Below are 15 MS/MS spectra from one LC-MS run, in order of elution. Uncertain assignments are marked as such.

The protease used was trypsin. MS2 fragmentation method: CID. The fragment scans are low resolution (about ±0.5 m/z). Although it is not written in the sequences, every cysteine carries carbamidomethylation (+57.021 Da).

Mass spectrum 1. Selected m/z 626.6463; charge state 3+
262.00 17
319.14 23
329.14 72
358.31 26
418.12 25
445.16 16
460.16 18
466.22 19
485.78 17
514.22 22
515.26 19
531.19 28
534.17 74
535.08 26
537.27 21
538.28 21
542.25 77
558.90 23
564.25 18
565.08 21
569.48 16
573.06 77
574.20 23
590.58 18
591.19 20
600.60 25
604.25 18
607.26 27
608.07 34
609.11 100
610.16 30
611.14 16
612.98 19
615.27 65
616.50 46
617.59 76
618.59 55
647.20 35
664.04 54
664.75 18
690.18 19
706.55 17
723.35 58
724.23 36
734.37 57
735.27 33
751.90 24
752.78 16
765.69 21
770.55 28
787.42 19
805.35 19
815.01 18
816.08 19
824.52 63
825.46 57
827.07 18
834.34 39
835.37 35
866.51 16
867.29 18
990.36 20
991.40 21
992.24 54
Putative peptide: MVYAHFPINASITN[Deamidated]GNK, probability 0.60; alternatively MVYAHFPINASITNGN[Deamidated]K, probability 0.40
The site of the modification is ambiguous.
Precursor neutral mass: 1876.917 Da
Annotated peaks for the first candidate:
262.00 17 none
319.14 23 none
329.14 72 none
358.31 26 none
418.12 25 none
445.16 16 none
460.16 18 y9 2+
466.22 19 none
485.78 17 none
514.22 22 none
515.26 19 none
531.19 28 none
534.17 74 y5
535.08 26 y5 isotope
537.27 21 b9 2+
538.28 21 none
542.25 77 none
558.90 23 none
564.25 18 none
565.08 21 y11 2+
569.48 16 none
573.06 77 b10 2+
574.20 23 none
590.58 18 none
591.19 20 none
600.60 25 none
604.25 18 none
607.26 27 none
608.07 34 none
609.11 100 none
610.16 30 none
611.14 16 none
612.98 19 none
615.27 65 none
616.50 46 none
617.59 76 none
618.59 55 none
647.20 35 y6
664.04 54 none
664.75 18 none
690.18 19 none
706.55 17 none
723.35 58 b13 2+
724.23 36 none
734.37 57 y7
735.27 33 y7 isotope
751.90 24 none
752.78 16 none
765.69 21 none
770.55 28 none
787.42 19 none
805.35 19 y8
815.01 18 none
816.08 19 none
824.52 63 y15 2+
825.46 57 none
827.07 18 none
834.34 39 none
835.37 35 none
866.51 16 b16 2+
867.29 18 none
990.36 20 none
991.40 21 none
992.24 54 none

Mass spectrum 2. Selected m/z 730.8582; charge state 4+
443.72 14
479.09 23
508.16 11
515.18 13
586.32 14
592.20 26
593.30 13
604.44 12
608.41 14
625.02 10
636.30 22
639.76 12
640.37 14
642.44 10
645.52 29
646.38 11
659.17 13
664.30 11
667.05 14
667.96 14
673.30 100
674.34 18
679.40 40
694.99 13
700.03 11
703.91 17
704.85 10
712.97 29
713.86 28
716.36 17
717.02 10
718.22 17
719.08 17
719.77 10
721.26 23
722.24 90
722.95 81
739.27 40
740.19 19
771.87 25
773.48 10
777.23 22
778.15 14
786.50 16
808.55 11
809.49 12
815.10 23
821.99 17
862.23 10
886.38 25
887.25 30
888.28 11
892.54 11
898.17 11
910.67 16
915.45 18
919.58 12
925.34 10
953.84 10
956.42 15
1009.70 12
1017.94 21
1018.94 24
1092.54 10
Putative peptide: KHTGPGILSMANAGPNTN[Deamidated]GSQFFICTAK, probability 0.70; alternatively KHTGPGILSMANAGPN[Deamidated]TNGSQFFICTAK, probability 0.10
The site of the modification is ambiguous.
Precursor neutral mass: 2919.404 Da
Annotated peaks for the first candidate:
443.72 14 none
479.09 23 y4
508.16 11 none
515.18 13 none
586.32 14 none
592.20 26 y5
593.30 13 y5 isotope
604.44 12 b12 2+
608.41 14 none
625.02 10 none
636.30 22 none
639.76 12 b13 2+
640.37 14 none
642.44 10 none
645.52 29 none
646.38 11 none
659.17 13 none
664.30 11 none
667.05 14 none
667.96 14 none
673.30 100 b7-H2O
674.34 18 b7-H2O isotope
679.40 40 b21 3+
694.99 13 none
700.03 11 none
703.91 17 none
704.85 10 none
712.97 29 none
713.86 28 none
716.36 17 none
717.02 10 b15 2+
718.22 17 none
719.08 17 none
719.77 10 none
721.26 23 none
722.24 90 y6-NH3 or b22-H2O 3+
722.95 81 none
739.27 40 y6
740.19 19 y6 isotope
771.87 25 none
773.48 10 none
777.23 22 none
778.15 14 none
786.50 16 none
808.55 11 none
809.49 12 none
815.10 23 none
821.99 17 y15 2+
862.23 10 none
886.38 25 y7
887.25 30 none
888.28 11 none
892.54 11 none
898.17 11 none
910.67 16 b19 2+
915.45 18 none
919.58 12 none
925.34 10 none
953.84 10 b20 2+
956.42 15 none
1009.70 12 none
1017.94 21 b21 2+
1018.94 24 none
1092.54 10 none

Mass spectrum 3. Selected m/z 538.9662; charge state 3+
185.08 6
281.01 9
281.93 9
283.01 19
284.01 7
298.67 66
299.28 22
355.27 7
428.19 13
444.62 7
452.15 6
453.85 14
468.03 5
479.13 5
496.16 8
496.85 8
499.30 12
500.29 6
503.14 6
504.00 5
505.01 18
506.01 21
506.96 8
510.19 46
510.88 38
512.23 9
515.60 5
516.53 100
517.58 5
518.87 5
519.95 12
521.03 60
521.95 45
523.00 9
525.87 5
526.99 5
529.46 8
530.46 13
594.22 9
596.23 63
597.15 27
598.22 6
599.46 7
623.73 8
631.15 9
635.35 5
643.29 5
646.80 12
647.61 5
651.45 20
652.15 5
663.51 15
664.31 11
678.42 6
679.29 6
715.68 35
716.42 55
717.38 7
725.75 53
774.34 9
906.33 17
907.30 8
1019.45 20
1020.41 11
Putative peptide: ALEGSDVVIIPAGVPR + a sodium ion in place of a proton (+21.982 Da) (site open), probability 0.40
Precursor neutral mass: 1613.877 Da
Annotated peaks:
185.08 6 b2
281.01 9 none
281.93 9 none
283.01 19 none
284.01 7 none
298.67 66 y6 2+
299.28 22 none
355.27 7 y7 2+
428.19 13 y4
444.62 7 b9-H2O 2+
452.15 6 none
453.85 14 b9 2+
468.03 5 none
479.13 5 none
496.16 8 none
496.85 8 none
499.30 12 y5
500.29 6 none
503.14 6 none
504.00 5 none
505.01 18 none
506.01 21 none
506.96 8 none
510.19 46 b10 2+
510.88 38 y10 2+
512.23 9 none
515.60 5 none
516.53 100 none
517.58 5 none
518.87 5 none
519.95 12 none
521.03 60 none
521.95 45 none
523.00 9 none
525.87 5 none
526.99 5 none
529.46 8 none
530.46 13 none
594.22 9 b12 2+
596.23 63 y6
597.15 27 y6 isotope
598.22 6 none
599.46 7 none
623.73 8 none
631.15 9 none
635.35 5 none
643.29 5 none
646.80 12 none
647.61 5 none
651.45 20 y13 2+
652.15 5 none
663.51 15 b14-H2O 2+
664.31 11 none
678.42 6 none
679.29 6 none
715.68 35 y14 2+
716.42 55 none
717.38 7 none
725.75 53 none
774.34 9 none
906.33 17 b9
907.30 8 b9 isotope
1019.45 20 b10
1020.41 11 b10 isotope

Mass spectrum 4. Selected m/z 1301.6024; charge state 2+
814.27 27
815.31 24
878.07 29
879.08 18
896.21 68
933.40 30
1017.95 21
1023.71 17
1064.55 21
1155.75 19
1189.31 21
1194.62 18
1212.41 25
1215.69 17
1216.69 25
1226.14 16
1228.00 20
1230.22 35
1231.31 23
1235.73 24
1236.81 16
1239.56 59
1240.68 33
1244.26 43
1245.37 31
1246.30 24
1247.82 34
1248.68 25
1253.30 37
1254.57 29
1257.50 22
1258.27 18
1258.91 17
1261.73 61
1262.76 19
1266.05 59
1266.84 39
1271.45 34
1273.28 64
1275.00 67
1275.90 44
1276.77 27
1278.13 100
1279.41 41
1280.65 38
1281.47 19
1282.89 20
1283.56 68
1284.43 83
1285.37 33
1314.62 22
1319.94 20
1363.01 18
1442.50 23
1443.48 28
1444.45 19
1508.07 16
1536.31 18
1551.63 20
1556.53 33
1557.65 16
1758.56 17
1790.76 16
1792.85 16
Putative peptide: DNLTLWTSDLPDEGDDAPKGDGAAK at M+1, probability 0.45; alternatively RSGGCATPRDPQGWPTGAM[Oxidation]ATGAGAR, probability 0.05
Another sequence also explains some of the peaks.
Precursor neutral mass: 2601.190 Da (M+1 peak)
Annotated peaks for the first candidate:
814.27 27 y9
815.31 24 none
878.07 29 none
879.08 18 none
896.21 68 none
933.40 30 none
1017.95 21 none
1023.71 17 none
1064.55 21 none
1155.75 19 none
1189.31 21 none
1194.62 18 none
1212.41 25 none
1215.69 17 none
1216.69 25 none
1226.14 16 none
1228.00 20 none
1230.22 35 none
1231.31 23 none
1235.73 24 none
1236.81 16 none
1239.56 59 b11-NH3
1240.68 33 b11-NH3 isotope
1244.26 43 none
1245.37 31 none
1246.30 24 none
1247.82 34 none
1248.68 25 none
1253.30 37 none
1254.57 29 none
1257.50 22 none
1258.27 18 none
1258.91 17 none
1261.73 61 none
1262.76 19 none
1266.05 59 none
1266.84 39 none
1271.45 34 none
1273.28 64 none
1275.00 67 none
1275.90 44 none
1276.77 27 none
1278.13 100 none
1279.41 41 none
1280.65 38 none
1281.47 19 none
1282.89 20 none
1283.56 68 none
1284.43 83 none
1285.37 33 none
1314.62 22 none
1319.94 20 none
1363.01 18 none
1442.50 23 y15
1443.48 28 none
1444.45 19 none
1508.07 16 none
1536.31 18 none
1551.63 20 none
1556.53 33 none
1557.65 16 none
1758.56 17 none
1790.76 16 none
1792.85 16 none

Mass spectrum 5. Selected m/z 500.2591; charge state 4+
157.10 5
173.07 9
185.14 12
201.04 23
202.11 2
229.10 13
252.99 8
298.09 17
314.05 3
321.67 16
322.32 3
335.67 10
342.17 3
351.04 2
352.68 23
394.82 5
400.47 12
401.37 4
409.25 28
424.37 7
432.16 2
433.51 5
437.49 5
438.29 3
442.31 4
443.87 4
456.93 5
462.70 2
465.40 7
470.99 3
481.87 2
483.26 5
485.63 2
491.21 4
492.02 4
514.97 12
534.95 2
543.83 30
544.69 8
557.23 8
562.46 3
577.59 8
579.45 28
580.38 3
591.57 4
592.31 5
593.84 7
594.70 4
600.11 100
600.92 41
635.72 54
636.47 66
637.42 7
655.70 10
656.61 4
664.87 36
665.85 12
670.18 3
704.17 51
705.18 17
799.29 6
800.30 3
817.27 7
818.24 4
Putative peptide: SIIQDIEIGTMFTHHQK, probability 0.90
Calculated mass: 1997.0040 Da
Matched intensity: 30%
Bonds covered: 6 of 16
Precursor neutral mass: 1997.007 Da
Annotated peaks:
157.10 5 none
173.07 9 a2
185.14 12 none
201.04 23 b2
202.11 2 none
229.10 13 none
252.99 8 none
298.09 17 none
314.05 3 none
321.67 16 none
322.32 3 none
335.67 10 b6 2+
342.17 3 none
351.04 2 none
352.68 23 none
394.82 5 none
400.47 12 b7 2+ or y10 3+
401.37 4 none
409.25 28 none
424.37 7 none
432.16 2 none
433.51 5 none
437.49 5 none
438.29 3 none
442.31 4 b4
443.87 4 none
456.93 5 none
462.70 2 none
465.40 7 none
470.99 3 none
481.87 2 none
483.26 5 none
485.63 2 none
491.21 4 none
492.02 4 none
514.97 12 none
534.95 2 none
543.83 30 y9 2+
544.69 8 none
557.23 8 b5
562.46 3 none
577.59 8 none
579.45 28 none
580.38 3 none
591.57 4 none
592.31 5 none
593.84 7 none
594.70 4 none
600.11 100 y10 2+ or y15 3+
600.92 41 none
635.72 54 none
636.47 66 none
637.42 7 none
655.70 10 none
656.61 4 none
664.87 36 y11 2+
665.85 12 none
670.18 3 none
704.17 51 none
705.18 17 none
799.29 6 b7
800.30 3 b7 isotope
817.27 7 none
818.24 4 none

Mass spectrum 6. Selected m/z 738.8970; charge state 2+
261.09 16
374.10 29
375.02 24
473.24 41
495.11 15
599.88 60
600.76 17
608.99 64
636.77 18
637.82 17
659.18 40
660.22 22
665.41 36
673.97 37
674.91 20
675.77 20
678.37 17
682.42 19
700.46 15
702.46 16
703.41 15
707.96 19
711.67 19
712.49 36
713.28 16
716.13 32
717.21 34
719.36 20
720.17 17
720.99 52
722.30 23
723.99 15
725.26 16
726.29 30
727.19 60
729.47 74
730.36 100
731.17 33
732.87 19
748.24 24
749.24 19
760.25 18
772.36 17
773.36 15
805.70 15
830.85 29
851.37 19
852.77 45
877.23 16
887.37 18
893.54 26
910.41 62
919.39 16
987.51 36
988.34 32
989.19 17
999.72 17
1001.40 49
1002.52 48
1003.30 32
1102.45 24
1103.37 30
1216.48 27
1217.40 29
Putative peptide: IFNTNN[Deamidated]LWVNLK, probability 0.85; alternatively IFNTN[Deamidated]NLWVNLK, probability 0.10
The site of the modification is ambiguous.
Calculated mass: 1475.7773 Da
Matched intensity: 28%
Bonds covered: 10 of 11
Precursor neutral mass: 1475.779 Da
Annotated peaks for the first candidate:
261.09 16 b2
374.10 29 y3
375.02 24 b3
473.24 41 y4
495.11 15 none
599.88 60 none
600.76 17 none
608.99 64 y10 2+
636.77 18 none
637.82 17 none
659.18 40 y5
660.22 22 y5 isotope
665.41 36 none
673.97 37 none
674.91 20 none
675.77 20 none
678.37 17 none
682.42 19 y11 2+
700.46 15 none
702.46 16 none
703.41 15 none
707.96 19 none
711.67 19 none
712.49 36 none
713.28 16 none
716.13 32 none
717.21 34 none
719.36 20 none
720.17 17 none
720.99 52 none
722.30 23 none
723.99 15 none
725.26 16 none
726.29 30 none
727.19 60 none
729.47 74 prec-H2O 2+
730.36 100 none
731.17 33 none
732.87 19 none
748.24 24 none
749.24 19 none
760.25 18 none
772.36 17 y6
773.36 15 none
805.70 15 none
830.85 29 none
851.37 19 none
852.77 45 none
877.23 16 none
887.37 18 y7
893.54 26 none
910.41 62 none
919.39 16 none
987.51 36 none
988.34 32 none
989.19 17 none
999.72 17 none
1001.40 49 y8
1002.52 48 none
1003.30 32 none
1102.45 24 y9
1103.37 30 b9
1216.48 27 y10
1217.40 29 b10

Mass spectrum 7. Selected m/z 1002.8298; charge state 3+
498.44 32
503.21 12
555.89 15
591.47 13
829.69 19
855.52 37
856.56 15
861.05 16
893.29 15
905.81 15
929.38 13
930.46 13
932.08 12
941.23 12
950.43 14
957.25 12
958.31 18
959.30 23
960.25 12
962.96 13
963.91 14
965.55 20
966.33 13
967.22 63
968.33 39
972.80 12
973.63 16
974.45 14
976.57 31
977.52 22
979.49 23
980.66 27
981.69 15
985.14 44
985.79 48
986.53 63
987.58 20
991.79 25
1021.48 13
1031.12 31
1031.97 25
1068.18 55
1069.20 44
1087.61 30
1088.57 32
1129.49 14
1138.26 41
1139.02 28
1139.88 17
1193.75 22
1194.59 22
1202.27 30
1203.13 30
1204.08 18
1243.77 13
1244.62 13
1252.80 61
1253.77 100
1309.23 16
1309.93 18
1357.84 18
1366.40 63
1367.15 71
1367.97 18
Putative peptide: FQNLTQTLEFQYQALAN[Deamidated]GVAQHAEQR, probability 0.70; alternatively FQNLTQTLEFQYQALANGVAQHAEQ[Deamidated]R, probability 0.05; alternatively FQNLTQTLEFQYQALANGVAQ[Deamidated]HAEQR, probability 0.05
The site of the modification is ambiguous.
Precursor neutral mass: 3005.468 Da
Annotated peaks for the first candidate:
498.44 32 none
503.21 12 y4 or b4
555.89 15 y10 2+
591.47 13 y11 2+
829.69 19 none
855.52 37 none
856.56 15 none
861.05 16 none
893.29 15 y16 2+
905.81 15 none
929.38 13 b8-NH3
930.46 13 none
932.08 12 none
941.23 12 none
950.43 14 none
957.25 12 none
958.31 18 none
959.30 23 none
960.25 12 none
962.96 13 none
963.91 14 none
965.55 20 none
966.33 13 none
967.22 63 none
968.33 39 none
972.80 12 none
973.63 16 none
974.45 14 none
976.57 31 none
977.52 22 none
979.49 23 none
980.66 27 none
981.69 15 none
985.14 44 none
985.79 48 none
986.53 63 none
987.58 20 none
991.79 25 none
1021.48 13 none
1031.12 31 y18 2+
1031.97 25 none
1068.18 55 none
1069.20 44 none
1087.61 30 y19 2+
1088.57 32 none
1129.49 14 none
1138.26 41 y20 2+
1139.02 28 none
1139.88 17 none
1193.75 22 none
1194.59 22 none
1202.27 30 y21 2+
1203.13 30 none
1204.08 18 none
1243.77 13 b22-H2O 2+ or y22-H2O 2+
1244.62 13 none
1252.80 61 y22 2+ or b22 2+
1253.77 100 none
1309.23 16 y23 2+
1309.93 18 none
1357.84 18 none
1366.40 63 y24 2+
1367.15 71 none
1367.97 18 none

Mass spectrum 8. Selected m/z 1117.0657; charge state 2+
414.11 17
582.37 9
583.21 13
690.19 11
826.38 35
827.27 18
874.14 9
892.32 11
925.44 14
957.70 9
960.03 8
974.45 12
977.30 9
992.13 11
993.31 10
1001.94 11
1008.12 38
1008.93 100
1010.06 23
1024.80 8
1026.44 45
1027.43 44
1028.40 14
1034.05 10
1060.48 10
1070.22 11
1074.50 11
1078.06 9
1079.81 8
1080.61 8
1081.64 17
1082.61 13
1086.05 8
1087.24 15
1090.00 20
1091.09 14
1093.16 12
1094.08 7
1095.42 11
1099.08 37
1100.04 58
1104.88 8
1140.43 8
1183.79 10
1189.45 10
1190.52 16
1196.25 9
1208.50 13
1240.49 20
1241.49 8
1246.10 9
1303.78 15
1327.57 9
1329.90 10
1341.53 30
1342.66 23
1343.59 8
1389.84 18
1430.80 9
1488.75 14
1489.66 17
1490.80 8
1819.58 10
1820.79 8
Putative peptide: VDTNSN[Deamidated]LFTTITVDEPAPGLK, probability 0.60; alternatively VDTN[Deamidated]SNLFTTITVDEPAPGLK, probability 0.35
The site of the modification is ambiguous.
Precursor neutral mass: 2232.117 Da
Annotated peaks for the first candidate:
414.11 17 y4
582.37 9 y6
583.21 13 none
690.19 11 none
826.38 35 y8
827.27 18 y8 isotope
874.14 9 none
892.32 11 b8
925.44 14 y9
957.70 9 none
960.03 8 none
974.45 12 none
977.30 9 none
992.13 11 none
993.31 10 none
1001.94 11 none
1008.12 38 none
1008.93 100 none
1010.06 23 none
1024.80 8 none
1026.44 45 y10
1027.43 44 none
1028.40 14 none
1034.05 10 none
1060.48 10 none
1070.22 11 none
1074.50 11 none
1078.06 9 none
1079.81 8 none
1080.61 8 none
1081.64 17 none
1082.61 13 none
1086.05 8 none
1087.24 15 none
1090.00 20 none
1091.09 14 none
1093.16 12 none
1094.08 7 none
1095.42 11 none
1099.08 37 none
1100.04 58 none
1104.88 8 none
1140.43 8 none
1183.79 10 none
1189.45 10 b11-H2O
1190.52 16 b11-NH3
1196.25 9 none
1208.50 13 none
1240.49 20 y12
1241.49 8 y12 isotope
1246.10 9 none
1303.78 15 none
1327.57 9 none
1329.90 10 none
1341.53 30 y13
1342.66 23 y13 isotope
1343.59 8 none
1389.84 18 none
1430.80 9 none
1488.75 14 y14
1489.66 17 none
1490.80 8 none
1819.58 10 none
1820.79 8 none

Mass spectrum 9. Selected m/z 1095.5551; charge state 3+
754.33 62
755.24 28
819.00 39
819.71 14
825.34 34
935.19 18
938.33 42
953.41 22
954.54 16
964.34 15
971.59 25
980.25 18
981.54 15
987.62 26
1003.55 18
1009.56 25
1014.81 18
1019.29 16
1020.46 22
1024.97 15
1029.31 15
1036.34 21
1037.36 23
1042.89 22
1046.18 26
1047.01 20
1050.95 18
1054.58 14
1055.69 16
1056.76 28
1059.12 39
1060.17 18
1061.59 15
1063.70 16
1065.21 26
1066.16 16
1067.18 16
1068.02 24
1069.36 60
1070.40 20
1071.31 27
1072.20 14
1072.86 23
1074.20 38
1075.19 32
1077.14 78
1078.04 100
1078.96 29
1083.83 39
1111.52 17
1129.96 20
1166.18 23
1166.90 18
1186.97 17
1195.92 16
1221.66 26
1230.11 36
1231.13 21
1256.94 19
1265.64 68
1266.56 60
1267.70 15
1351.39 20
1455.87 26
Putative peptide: AAIEEAVHGADMVFVTAGMGGGTGTGAAPVIAGVAK at M+1, probability 0.60
Precursor neutral mass: 3283.643 Da (M+1 peak)
Annotated peaks:
754.33 62 y8
755.24 28 y8 isotope
819.00 39 none
819.71 14 none
825.34 34 y9
935.19 18 none
938.33 42 none
953.41 22 y11
954.54 16 y11 isotope
964.34 15 none
971.59 25 none
980.25 18 none
981.54 15 none
987.62 26 none
1003.55 18 none
1009.56 25 none
1014.81 18 none
1019.29 16 none
1020.46 22 none
1024.97 15 none
1029.31 15 none
1036.34 21 none
1037.36 23 none
1042.89 22 none
1046.18 26 none
1047.01 20 none
1050.95 18 none
1054.58 14 y12
1055.69 16 none
1056.76 28 none
1059.12 39 none
1060.17 18 none
1061.59 15 none
1063.70 16 none
1065.21 26 none
1066.16 16 none
1067.18 16 none
1068.02 24 none
1069.36 60 none
1070.40 20 none
1071.31 27 none
1072.20 14 none
1072.86 23 none
1074.20 38 none
1075.19 32 none
1077.14 78 none
1078.04 100 b23-H2O 2+
1078.96 29 none
1083.83 39 none
1111.52 17 y13
1129.96 20 none
1166.18 23 b25 2+
1166.90 18 none
1186.97 17 none
1195.92 16 none
1221.66 26 none
1230.11 36 b27 2+
1231.13 21 none
1256.94 19 none
1265.64 68 b28 2+
1266.56 60 none
1267.70 15 none
1351.39 20 none
1455.87 26 b32 2+

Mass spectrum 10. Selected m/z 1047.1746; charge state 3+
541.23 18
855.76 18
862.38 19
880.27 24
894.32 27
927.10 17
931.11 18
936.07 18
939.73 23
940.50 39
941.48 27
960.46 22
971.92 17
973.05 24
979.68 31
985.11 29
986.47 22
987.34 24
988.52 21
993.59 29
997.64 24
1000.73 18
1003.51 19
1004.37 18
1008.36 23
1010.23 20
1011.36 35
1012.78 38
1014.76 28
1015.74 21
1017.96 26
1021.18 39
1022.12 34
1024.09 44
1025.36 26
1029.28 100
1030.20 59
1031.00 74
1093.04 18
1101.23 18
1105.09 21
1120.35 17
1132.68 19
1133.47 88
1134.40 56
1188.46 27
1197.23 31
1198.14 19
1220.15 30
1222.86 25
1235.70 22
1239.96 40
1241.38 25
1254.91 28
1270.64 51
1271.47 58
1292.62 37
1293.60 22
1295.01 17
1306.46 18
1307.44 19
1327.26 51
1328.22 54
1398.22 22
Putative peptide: none found
Precursor neutral mass: 3138.502 Da

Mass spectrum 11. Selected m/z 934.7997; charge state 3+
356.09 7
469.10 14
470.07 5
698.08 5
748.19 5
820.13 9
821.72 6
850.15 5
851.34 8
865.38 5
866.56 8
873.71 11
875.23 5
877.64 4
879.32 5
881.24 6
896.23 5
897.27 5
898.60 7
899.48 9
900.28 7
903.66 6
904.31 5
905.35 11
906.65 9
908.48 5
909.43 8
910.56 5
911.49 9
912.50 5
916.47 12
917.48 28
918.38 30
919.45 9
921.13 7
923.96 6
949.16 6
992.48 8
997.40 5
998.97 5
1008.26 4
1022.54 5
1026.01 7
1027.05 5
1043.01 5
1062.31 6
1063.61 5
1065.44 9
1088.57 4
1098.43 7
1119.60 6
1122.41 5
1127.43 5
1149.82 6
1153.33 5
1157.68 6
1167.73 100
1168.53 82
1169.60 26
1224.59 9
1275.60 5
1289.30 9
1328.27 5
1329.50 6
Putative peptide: PEEIPWGQAGAEIVVESTGVFTDKDK, probability 0.85
Calculated mass: 2801.3760 Da
Matched intensity: 26%
Bonds covered: 5 of 25
Precursor neutral mass: 2801.377 Da
Annotated peaks:
356.09 7 b3
469.10 14 b4
470.07 5 b4 isotope
698.08 5 none
748.19 5 none
820.13 9 none
821.72 6 none
850.15 5 none
851.34 8 none
865.38 5 none
866.56 8 none
873.71 11 none
875.23 5 none
877.64 4 none
879.32 5 none
881.24 6 none
896.23 5 none
897.27 5 none
898.60 7 none
899.48 9 none
900.28 7 none
903.66 6 none
904.31 5 none
905.35 11 none
906.65 9 none
908.48 5 none
909.43 8 y8
910.56 5 y8 isotope
911.49 9 none
912.50 5 none
916.47 12 none
917.48 28 none
918.38 30 none
919.45 9 none
921.13 7 none
923.96 6 none
949.16 6 none
992.48 8 y9-H2O
997.40 5 y19 2+
998.97 5 none
1008.26 4 none
1022.54 5 none
1026.01 7 none
1027.05 5 none
1043.01 5 none
1062.31 6 none
1063.61 5 none
1065.44 9 b10
1088.57 4 none
1098.43 7 none
1119.60 6 none
1122.41 5 none
1127.43 5 none
1149.82 6 none
1153.33 5 none
1157.68 6 none
1167.73 100 y22 2+
1168.53 82 none
1169.60 26 none
1224.59 9 y23 2+
1275.60 5 none
1289.30 9 none
1328.27 5 none
1329.50 6 none

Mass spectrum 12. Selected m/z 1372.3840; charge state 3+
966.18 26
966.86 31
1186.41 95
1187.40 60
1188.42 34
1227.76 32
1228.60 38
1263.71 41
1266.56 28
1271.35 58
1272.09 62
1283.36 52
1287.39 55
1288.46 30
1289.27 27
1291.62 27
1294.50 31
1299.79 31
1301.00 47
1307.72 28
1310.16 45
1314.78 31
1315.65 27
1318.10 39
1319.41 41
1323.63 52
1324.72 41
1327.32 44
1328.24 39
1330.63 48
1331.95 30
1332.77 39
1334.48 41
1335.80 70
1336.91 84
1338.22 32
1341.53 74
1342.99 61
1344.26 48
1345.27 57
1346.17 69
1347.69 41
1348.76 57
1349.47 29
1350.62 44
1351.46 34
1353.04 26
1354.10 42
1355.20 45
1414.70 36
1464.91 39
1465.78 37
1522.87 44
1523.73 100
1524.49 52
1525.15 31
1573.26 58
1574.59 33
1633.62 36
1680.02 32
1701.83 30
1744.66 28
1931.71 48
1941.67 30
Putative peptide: MGIPVEEVDVPVVGGHAGITILPLFSQATPAAN[Deamidated]LSEEDLK, probability 0.65; alternatively MGIPVEEVDVPVVGGHAGITILPLFSQ[Deamidated]ATPAANLSEEDLK, probability 0.10
The site of the modification is ambiguous.
Precursor neutral mass: 4114.130 Da
Annotated peaks for the first candidate:
966.18 26 none
966.86 31 none
1186.41 95 none
1187.40 60 none
1188.42 34 none
1227.76 32 none
1228.60 38 none
1263.71 41 none
1266.56 28 none
1271.35 58 b25 2+
1272.09 62 none
1283.36 52 none
1287.39 55 none
1288.46 30 none
1289.27 27 none
1291.62 27 none
1294.50 31 none
1299.79 31 none
1301.00 47 none
1307.72 28 none
1310.16 45 none
1314.78 31 b26 2+
1315.65 27 none
1318.10 39 none
1319.41 41 y25 2+
1323.63 52 none
1324.72 41 none
1327.32 44 none
1328.24 39 none
1330.63 48 none
1331.95 30 none
1332.77 39 none
1334.48 41 none
1335.80 70 none
1336.91 84 none
1338.22 32 none
1341.53 74 none
1342.99 61 none
1344.26 48 none
1345.27 57 none
1346.17 69 none
1347.69 41 y26 2+
1348.76 57 none
1349.47 29 none
1350.62 44 none
1351.46 34 none
1353.04 26 none
1354.10 42 none
1355.20 45 none
1414.70 36 b28 2+
1464.91 39 b29 2+
1465.78 37 none
1522.87 44 none
1523.73 100 y30 2+
1524.49 52 none
1525.15 31 none
1573.26 58 y31 2+
1574.59 33 y15
1633.62 36 none
1680.02 32 none
1701.83 30 none
1744.66 28 y34 2+
1931.71 48 y18
1941.67 30 none

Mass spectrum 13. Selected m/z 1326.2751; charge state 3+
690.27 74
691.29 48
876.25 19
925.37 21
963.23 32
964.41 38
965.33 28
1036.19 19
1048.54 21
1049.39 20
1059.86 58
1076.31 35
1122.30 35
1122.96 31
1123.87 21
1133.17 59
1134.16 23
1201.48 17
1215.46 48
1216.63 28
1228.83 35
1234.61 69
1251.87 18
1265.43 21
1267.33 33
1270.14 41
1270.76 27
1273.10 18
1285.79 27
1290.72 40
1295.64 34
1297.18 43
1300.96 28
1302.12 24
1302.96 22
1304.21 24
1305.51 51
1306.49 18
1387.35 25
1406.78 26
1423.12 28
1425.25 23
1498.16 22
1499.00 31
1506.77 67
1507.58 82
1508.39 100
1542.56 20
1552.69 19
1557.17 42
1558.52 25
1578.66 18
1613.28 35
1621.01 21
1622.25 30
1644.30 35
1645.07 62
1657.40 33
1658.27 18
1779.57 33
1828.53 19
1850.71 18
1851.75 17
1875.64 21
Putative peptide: none found
Precursor neutral mass: 3975.803 Da

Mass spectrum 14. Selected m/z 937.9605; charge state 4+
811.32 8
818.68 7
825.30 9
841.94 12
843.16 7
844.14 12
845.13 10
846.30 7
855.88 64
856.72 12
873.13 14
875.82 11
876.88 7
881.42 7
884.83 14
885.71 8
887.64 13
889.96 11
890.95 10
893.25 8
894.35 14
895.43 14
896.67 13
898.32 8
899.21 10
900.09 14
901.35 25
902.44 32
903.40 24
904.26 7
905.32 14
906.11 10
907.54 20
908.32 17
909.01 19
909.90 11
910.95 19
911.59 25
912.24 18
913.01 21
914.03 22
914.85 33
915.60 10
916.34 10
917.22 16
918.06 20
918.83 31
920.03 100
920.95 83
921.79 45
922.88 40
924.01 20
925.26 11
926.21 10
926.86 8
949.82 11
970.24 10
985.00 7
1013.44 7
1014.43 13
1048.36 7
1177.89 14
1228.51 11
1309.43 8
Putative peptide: unknown
Precursor neutral mass: 3747.813 Da

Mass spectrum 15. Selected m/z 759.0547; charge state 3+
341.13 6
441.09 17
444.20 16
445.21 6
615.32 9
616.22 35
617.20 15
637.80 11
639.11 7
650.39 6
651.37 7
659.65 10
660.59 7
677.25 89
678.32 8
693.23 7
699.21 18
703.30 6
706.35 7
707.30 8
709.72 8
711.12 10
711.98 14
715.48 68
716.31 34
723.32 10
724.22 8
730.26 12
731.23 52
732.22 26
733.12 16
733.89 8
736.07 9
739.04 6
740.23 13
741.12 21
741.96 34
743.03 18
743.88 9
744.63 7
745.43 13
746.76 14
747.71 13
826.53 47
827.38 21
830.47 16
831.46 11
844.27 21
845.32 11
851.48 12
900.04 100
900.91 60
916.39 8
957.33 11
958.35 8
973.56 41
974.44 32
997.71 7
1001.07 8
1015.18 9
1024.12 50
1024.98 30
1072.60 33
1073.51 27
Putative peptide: none found
Precursor neutral mass: 2274.142 Da